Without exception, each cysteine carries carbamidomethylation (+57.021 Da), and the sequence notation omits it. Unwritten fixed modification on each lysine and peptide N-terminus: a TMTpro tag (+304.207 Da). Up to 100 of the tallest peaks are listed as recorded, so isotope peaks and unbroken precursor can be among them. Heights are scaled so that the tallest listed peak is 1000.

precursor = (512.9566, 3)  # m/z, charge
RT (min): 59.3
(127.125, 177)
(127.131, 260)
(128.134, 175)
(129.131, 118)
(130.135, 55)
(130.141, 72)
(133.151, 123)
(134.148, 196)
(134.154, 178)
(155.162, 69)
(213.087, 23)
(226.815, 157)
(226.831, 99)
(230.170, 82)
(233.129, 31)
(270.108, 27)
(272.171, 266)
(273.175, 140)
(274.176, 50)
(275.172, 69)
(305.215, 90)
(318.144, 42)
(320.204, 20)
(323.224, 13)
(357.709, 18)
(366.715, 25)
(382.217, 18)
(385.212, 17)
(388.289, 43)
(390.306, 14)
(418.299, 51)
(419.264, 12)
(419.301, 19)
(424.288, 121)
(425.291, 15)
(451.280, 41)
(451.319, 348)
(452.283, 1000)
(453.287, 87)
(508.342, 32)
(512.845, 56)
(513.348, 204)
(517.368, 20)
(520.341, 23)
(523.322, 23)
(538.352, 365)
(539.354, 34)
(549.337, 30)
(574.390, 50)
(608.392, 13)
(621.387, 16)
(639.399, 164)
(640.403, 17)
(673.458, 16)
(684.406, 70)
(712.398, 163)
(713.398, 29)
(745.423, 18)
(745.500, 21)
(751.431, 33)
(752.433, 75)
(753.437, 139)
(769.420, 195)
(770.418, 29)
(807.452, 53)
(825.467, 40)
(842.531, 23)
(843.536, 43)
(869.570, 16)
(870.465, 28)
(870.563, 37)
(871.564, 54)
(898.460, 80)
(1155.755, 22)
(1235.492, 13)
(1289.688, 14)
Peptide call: FPYGETSK (prob. 99%)
Elemental formula: C59[13C]14H111N11[15N]4O20; Theoretical neutral mass: 1535.8481 Da; Share of listed intensity explained: 67%; Backbone bonds with an ion: 7 of 7; Protein match: Putative polysaccharide deacetylase (Bd3279, Q6MI90); Protein positions: 278-285; Taxon: Bdellovibrio bacteriovorus
Fragment annotation:
| m/z | ion |
|---|---|
| 127.125 | tag reporter |
| 127.131 | tag reporter |
| 128.134 | tag reporter |
| 129.131 | tag reporter |
| 130.135 | tag reporter |
| 130.141 | tag reporter |
| 133.151 | tag reporter |
| 134.148 | tag reporter |
| 134.154 | tag reporter |
| 305.215 | tag ion |
| 318.144 | PYG internal |
| 320.204 | y3^2 |
| 424.288 | a1 |
| 425.291 | a1 13C |
| 451.319 | y1 |
| 452.283 | b1 |
| 453.287 | b1 13C |
| 520.341 | y2-18 |
| 538.352 | y2 |
| 539.354 | y2 13C |
| 549.337 | b2 |
| 621.387 | y3-18 |
| 639.399 | y3 |
| 640.403 | y3 13C |
| 684.406 | a3 |
| 712.398 | b3 |
| 713.398 | b3 13C |
| 769.420 | b4 |
| 770.418 | b4 13C |
| 807.452 | y5-18 |
| 825.467 | y5 |
| 870.465 | a5 |
| 898.460 | b5 |

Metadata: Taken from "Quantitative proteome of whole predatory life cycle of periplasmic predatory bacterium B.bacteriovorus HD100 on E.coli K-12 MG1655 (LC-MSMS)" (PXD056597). The sample was sourced from Bdellovibrio bacteriovorus HD100. Sample conditions: strain: HD100 and K-12 MG1655; material: cell pellet; genotype: wild type; medium: Ca/HEPES buffer. Proteolysis was carried out with trypsin. Acquisition instrument: Orbitrap Fusion Lumos.